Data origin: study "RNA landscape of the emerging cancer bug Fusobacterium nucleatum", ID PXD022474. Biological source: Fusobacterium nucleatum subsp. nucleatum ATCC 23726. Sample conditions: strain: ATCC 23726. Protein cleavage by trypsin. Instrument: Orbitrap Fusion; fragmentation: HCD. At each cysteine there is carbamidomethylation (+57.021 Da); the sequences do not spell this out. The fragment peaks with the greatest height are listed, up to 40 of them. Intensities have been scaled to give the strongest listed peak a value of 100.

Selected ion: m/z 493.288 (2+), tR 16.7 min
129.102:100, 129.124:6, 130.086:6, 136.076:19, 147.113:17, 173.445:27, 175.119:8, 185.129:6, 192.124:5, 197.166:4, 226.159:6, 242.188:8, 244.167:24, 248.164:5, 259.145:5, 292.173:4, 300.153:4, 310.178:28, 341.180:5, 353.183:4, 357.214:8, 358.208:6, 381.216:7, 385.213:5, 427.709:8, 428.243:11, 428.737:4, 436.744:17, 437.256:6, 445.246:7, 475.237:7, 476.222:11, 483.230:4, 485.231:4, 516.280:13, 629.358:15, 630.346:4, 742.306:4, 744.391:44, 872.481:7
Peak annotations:
- 147.113: y1
- 244.167: y2
- 358.208: y3
- 445.246: y4
- 516.280: y5
- 629.358: y6
- 744.391: y7
- 872.481: y8
- 436.744: y8 2+
- 242.188: b2
- 357.214: b3
- 129.102: y1-H2O
- 130.086: y1-NH3
- 341.180: y3-NH3
Match: IKDIASNPK [almost certain]
Intensity explained: 58%; Cleavages seen: 8 of 8; From protein: ParB/Sulfiredoxin domain-containing protein (HMPREF0397_1791, D5RF06); Position in protein: 282-290; Protein's organism: Fusobacterium nucleatum; Precursor neutral mass: 984.561 Da